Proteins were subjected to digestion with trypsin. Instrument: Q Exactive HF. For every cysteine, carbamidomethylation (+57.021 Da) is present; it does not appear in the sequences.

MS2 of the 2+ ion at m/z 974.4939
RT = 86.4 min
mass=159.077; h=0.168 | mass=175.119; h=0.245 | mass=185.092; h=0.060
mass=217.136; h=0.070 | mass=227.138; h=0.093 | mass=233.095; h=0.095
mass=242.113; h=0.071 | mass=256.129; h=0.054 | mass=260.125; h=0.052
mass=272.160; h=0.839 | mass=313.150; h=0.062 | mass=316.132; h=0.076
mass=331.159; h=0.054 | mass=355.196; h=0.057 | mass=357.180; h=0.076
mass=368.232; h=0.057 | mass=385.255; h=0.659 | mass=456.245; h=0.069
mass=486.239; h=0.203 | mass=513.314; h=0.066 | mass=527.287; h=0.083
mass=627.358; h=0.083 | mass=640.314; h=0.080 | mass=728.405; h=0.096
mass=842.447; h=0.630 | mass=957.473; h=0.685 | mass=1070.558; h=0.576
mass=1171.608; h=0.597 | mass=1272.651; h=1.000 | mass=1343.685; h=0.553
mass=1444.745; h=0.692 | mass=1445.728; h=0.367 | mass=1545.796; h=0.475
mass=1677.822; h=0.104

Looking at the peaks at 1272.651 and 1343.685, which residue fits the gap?
Measured gap 71.034 versus residue mass 71.037: a match to alanine (A).

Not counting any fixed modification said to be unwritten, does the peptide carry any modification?
None.

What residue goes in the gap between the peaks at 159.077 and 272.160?
Gap: 113.083 | Match: leucine or isoleucine (L/I) | Residue mass: 113.084

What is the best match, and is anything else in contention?
SAIMTTATTLDNTNQPIR (prob. 0.99)

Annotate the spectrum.
y11 1272.651 | b3 272.160 | y13 1444.745 | y8 957.473 | y3 385.255 | y7 842.447 | y10 1171.608 | y9 1070.558 | y12 1343.685 | y14 1545.796 | y1 175.119 | b5-18 486.239 | b2 159.077 | y6 728.405 | MT internal 233.095 | y5 627.358 | y4 513.314 | y3-17 368.232